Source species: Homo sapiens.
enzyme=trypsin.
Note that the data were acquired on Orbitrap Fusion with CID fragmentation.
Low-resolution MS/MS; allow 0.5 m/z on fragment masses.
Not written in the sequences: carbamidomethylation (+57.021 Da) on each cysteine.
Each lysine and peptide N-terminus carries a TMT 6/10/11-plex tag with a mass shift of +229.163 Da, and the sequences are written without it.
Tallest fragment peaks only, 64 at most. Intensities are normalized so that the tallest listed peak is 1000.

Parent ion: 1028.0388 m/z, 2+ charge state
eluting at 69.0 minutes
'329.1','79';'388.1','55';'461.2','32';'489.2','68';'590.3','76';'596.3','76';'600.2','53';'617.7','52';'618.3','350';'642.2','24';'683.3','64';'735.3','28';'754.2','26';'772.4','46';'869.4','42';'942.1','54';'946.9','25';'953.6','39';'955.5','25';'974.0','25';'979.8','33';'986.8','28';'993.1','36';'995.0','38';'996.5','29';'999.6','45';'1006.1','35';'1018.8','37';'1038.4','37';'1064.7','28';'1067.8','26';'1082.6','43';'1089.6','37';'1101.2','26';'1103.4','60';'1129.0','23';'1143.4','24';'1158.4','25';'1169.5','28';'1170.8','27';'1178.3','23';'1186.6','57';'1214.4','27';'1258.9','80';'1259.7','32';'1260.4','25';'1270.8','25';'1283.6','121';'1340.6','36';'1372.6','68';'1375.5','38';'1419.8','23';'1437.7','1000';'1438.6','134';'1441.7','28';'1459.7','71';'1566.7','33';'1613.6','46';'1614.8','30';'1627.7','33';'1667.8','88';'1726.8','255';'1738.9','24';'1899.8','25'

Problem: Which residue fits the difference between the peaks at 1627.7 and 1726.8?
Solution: A gap of 99.1 fits valine (V), residue mass 99.1.

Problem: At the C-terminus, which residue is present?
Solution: R (arginine).

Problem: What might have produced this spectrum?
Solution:
  SATEPGPPGYSVSPAVPGR	very strong

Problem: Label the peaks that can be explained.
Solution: y3 +PGR 329.1, y6 +PAV 596.3, y7 +S 683.3, y11 1089.6, y13 +PP 1283.6, y13²⁺ 642.2, y14 +G 1340.6, y15 +P 1437.7, y16 +E 1566.7, y17 +T 1667.8, y18 +A 1738.9, b2 +SA 388.1, b3 +T 489.2, b4 +E 618.3, b6 +PG 772.4, b12 1372.6, b13 +S 1459.7, b15 +PA 1627.7, b16 +V 1726.8, y15-H2O 1419.8, b4-H2O 600.2, b13-H2O 1441.7, a3 461.2, a4 590.3, y15 isotope 1438.6

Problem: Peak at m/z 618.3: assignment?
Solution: The m/z 618.3 peak is b4, meaning the first 4 residues (SATE), charge 1+.

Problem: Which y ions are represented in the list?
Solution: y3, y6, y7, y11, y13, y14, y15, y16, y17 and y18.

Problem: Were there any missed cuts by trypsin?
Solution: Missed sites: 0.